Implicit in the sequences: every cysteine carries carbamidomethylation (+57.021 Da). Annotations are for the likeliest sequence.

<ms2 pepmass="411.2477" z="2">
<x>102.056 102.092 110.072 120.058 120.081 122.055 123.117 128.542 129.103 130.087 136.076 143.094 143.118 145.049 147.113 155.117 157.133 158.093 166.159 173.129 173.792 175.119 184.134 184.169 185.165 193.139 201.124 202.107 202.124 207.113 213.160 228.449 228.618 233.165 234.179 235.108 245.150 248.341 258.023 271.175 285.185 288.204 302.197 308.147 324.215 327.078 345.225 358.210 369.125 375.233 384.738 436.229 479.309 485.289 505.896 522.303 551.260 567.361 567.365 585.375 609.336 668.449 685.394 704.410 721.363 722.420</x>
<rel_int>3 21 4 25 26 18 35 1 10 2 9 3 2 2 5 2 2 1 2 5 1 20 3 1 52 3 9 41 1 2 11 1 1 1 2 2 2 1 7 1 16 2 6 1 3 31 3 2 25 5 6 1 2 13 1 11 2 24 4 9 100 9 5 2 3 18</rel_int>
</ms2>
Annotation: 175.119 is y(1); 288.204 is y(2); 375.233 is y(3); 522.303 is y(4); 609.336 is y(5); 722.420 is y(6); 213.160 is b(2); 158.093 is y(1)-NH3; 271.175 is y(2)-NH3; 358.210 is y(3)-NH3; 704.410 is y(6)-H2O; 185.165 is a(2); 120.081 is imm. F
Rank 1: VLSFSLR (almost certain)
Calculated mass: 820.4807 Da
Precursor error: +0.2 ppm
Share of listed intensity explained: 39%
Bonds covered: 6 of 6
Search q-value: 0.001
Measured neutral mass: 820.481 Da
Order taken from the database: none

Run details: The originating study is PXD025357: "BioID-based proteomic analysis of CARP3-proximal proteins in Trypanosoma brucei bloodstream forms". The specimen is from Trypanosoma brucei. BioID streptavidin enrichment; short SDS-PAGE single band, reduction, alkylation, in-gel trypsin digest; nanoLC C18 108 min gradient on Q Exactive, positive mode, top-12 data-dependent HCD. Conditions of this sample: material: cells; time: bloodstream form. Cleaved with trypsin. The data come from Q Exactive. Note that fragments of known charge are reported as if singly charged.